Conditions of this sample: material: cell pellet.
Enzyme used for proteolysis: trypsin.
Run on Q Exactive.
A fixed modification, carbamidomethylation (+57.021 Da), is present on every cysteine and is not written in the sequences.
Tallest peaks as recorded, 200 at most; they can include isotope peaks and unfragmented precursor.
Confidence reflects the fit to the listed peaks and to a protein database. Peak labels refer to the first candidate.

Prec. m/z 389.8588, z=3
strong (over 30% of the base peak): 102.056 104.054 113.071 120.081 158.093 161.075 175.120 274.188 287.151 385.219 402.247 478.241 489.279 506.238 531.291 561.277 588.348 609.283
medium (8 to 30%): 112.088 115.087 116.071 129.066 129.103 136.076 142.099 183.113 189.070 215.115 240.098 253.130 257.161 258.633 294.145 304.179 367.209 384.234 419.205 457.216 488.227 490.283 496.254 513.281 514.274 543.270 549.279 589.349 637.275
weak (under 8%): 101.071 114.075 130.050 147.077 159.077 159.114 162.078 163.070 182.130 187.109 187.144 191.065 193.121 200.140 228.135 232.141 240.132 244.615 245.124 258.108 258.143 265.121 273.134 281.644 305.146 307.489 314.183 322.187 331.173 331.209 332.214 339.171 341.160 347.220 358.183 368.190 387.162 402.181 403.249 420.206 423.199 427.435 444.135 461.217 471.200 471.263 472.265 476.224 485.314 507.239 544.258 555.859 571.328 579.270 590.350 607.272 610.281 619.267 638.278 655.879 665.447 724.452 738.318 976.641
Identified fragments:
- y1, 175.120
- y3, 402.247
- b4, 506.238
- a4, 478.241
- y4, 531.291
- imm F, 120.081
- y1-NH3, 158.093
- imm M, 104.054
- y2, 274.188
- a5, 609.283
- imm E, 102.056
- y3-NH3, 385.219
- b2-NH3, 287.151
- y4-H2O, 513.281
- b3, 419.205
- b5, 637.275
- EQ-H2O internal, 240.098
- y2-NH3, 257.161
- imm R-NH3, 112.088
- b4-H2O, 488.227
- b2, 304.179
- y3-H2O, 384.234
- EQ internal, 258.108
- QV-CO internal, 200.140
- imm Q, 101.071
- b3-NH3, 402.181
- y3+i, 403.249
- b5-H2O, 619.267
- QV internal, 228.135
- a5+i, 610.281
- b4-H2O²⁺, 244.615
- b3+i, 420.206
- b4+i, 507.239
- b5+i, 638.278
Peptide matches:
- FRDSMEQVR: 99%
Modified residues: none
Molecular formula: C48H78N16O16S
Calculated mass: 1166.5502 Da
Precursor mass error: +3.7 ppm
Intensity explained: 53%
Bond coverage: 7 of 8
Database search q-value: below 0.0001
Residues the ladder does not order: F1-R2